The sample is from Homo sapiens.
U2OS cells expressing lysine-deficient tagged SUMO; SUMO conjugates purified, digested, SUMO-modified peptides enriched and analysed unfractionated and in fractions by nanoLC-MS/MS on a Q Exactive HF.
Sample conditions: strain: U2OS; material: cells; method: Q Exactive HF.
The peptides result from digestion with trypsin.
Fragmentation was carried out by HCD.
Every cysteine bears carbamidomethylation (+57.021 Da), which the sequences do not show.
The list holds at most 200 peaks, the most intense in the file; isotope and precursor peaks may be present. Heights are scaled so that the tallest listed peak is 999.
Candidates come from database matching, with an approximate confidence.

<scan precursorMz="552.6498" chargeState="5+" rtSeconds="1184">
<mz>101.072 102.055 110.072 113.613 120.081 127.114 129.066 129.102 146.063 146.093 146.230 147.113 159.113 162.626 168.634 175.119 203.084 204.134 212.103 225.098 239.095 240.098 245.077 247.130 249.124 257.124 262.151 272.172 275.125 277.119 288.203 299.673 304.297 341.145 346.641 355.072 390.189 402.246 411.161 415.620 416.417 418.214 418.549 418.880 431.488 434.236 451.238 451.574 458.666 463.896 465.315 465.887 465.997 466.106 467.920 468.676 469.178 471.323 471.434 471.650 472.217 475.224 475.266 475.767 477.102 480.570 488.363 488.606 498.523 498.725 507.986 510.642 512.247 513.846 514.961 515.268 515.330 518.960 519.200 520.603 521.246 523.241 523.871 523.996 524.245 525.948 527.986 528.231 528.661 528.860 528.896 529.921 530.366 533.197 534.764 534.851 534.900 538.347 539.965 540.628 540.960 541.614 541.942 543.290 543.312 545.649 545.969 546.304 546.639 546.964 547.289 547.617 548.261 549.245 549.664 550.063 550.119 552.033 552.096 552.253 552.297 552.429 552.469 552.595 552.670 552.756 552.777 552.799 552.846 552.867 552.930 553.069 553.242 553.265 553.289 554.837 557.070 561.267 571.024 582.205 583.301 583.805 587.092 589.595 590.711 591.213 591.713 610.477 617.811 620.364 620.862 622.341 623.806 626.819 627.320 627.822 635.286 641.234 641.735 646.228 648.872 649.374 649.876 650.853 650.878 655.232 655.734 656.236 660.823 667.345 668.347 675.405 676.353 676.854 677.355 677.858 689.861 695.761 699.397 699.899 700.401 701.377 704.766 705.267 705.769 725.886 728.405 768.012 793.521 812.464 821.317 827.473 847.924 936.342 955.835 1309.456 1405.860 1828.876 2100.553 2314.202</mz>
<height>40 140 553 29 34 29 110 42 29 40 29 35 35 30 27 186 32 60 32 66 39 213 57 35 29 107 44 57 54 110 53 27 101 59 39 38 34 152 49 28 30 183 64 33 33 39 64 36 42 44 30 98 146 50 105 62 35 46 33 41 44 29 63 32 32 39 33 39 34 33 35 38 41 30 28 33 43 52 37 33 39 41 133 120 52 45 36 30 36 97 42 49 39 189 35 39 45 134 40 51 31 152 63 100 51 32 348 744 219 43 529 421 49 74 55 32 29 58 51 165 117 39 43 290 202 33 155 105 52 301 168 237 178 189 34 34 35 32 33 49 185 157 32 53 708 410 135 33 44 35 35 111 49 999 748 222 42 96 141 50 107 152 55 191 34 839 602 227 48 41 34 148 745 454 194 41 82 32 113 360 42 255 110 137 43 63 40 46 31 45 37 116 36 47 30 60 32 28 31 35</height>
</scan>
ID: SHSHQDEDEDEVVSSEHHHHILR (secure, 99%)
Modifications: none
Monoisotopic mass: 2758.2080 Da
Error: +1.7 ppm
From protein: Sarcoplasmic reticulum histidine-rich calcium-binding protein (HRC, P23327)
Position in protein: 157-179
Neutral mass: 2758.213 Da
Stretches of unproven order: S1-H2, S3-D6, S15-E16, H20-I21
Explained peaks:
  626.819 y10++
  655.232 b11++
  627.320 y10++ iso1
  676.353 y11++
  590.711 b10++
  655.734 b11++ iso1
  110.072 Imm-H
  676.854 y11++ iso1
  591.213 b10++ iso1
  656.236 b11++ iso2
  627.822 y10++ iso2
  677.355 y11++ iso2
  533.197 b9++
  175.119 y1+
  583.301 y9++
  418.214 y10+++
  583.805 y9++ iso1
  675.405 y5+
  102.055 Imm-E
  705.267 b12++ iso1
  591.713 b10++ iso2
  538.347 y4+
  704.766 b12++
  549.245 precursor-NH3^5
  225.098 b2+
  451.238 y11+++
  418.549 y10+++ iso1
  725.886 y12++
  475.266 y7++
  468.676 b8++
  1309.456 b11+
  245.077 int. DE
  275.125 int. HH
  288.203 y2+
  646.228 b11-H2O++
  411.161 b7++
  936.342 b8+
  812.464 y6+
  617.811 y10-H2O++
  705.769 b12++ iso2
  667.345 y11-H2O++
  677.858 y11++ iso3
  101.072 Imm-Q
  346.641 b6++
  821.317 b7+
  451.574 y11+++ iso1
  847.924 y14++
  469.178 b8++ iso1
  247.130 int. HH-CO
  418.880 y10+++ iso2
  695.761 b12-H2O++
  475.767 y7++ iso1